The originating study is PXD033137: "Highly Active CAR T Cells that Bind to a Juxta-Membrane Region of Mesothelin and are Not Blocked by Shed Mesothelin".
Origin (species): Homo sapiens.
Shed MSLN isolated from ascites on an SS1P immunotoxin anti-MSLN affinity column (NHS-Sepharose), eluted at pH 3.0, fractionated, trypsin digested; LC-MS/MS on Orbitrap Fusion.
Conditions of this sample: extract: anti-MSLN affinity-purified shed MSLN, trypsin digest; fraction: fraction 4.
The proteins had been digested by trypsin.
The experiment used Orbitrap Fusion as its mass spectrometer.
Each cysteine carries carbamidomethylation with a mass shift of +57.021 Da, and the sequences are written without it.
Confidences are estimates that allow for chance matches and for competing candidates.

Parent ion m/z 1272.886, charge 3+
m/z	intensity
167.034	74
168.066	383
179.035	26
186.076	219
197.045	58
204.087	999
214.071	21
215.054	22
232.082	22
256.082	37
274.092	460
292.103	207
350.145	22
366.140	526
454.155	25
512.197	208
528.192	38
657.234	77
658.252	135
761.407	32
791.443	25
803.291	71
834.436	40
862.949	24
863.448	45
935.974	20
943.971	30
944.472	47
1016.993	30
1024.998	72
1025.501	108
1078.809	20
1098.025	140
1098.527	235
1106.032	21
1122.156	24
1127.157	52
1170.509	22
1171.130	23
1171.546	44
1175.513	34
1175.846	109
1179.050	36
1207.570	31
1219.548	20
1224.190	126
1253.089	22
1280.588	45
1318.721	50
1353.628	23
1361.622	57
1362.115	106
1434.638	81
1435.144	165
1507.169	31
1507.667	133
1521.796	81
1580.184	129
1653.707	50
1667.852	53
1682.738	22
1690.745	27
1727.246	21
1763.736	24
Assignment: no peptide assigned
Measured neutral mass: 3815.636 Da